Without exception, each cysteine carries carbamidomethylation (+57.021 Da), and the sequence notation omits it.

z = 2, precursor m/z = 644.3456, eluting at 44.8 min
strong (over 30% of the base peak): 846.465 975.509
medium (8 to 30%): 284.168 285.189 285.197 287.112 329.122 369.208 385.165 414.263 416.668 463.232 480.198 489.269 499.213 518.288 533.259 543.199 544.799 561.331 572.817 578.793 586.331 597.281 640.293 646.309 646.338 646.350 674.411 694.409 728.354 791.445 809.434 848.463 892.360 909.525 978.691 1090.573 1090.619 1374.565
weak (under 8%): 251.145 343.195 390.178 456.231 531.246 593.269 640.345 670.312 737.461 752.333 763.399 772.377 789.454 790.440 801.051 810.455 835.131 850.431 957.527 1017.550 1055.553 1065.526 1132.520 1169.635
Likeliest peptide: AGALEGDIFIGPK (50%); AGALEGDLFIGPK (50%)
Leucine and isoleucine cannot be told apart here.
Neutral mass: 1286.677 Da
Marked peaks, taking the likeliest candidate: 414.263 (y4) | 489.269 (int(DIFI)) | 544.799 (y10(2+)) | 561.331 (y5) | 674.411 (y6) | 789.454 (y7) | 846.465 (y8) | 975.509 (y9)

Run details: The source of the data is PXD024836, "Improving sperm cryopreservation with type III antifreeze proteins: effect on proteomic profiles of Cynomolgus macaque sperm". Conditions of this sample: organism: Macaca fascicularis; material: sperm. Proteins were digested with trypsin. Mass spectrometer: timsTOF Pro.